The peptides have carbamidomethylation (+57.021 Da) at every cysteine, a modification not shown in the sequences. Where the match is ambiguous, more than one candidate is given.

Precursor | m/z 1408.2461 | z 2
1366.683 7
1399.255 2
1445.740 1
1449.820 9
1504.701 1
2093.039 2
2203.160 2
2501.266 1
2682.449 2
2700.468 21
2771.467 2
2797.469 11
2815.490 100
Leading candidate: DGMRPGQPVLISDHLNLTATSPIVGAR (uncertain, 60%)
Precursor neutral mass: 2814.478 Da
Peak identities:
1366.683  b13
1399.255  prec-H2O++
1449.820  y14
2682.449  y26-H2O
2700.468  y26
2815.490  prec

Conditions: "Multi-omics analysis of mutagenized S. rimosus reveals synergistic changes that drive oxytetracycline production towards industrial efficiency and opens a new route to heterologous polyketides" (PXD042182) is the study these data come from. Origin (species): Streptomyces rimosus subsp. rimosus. Experimental condition: material: cells. Enzyme used for proteolysis: trypsin. The instrument used was Q Exactive HF. Fragment m/z values are singly charged equivalents where a charge could be assigned, and as recorded otherwise.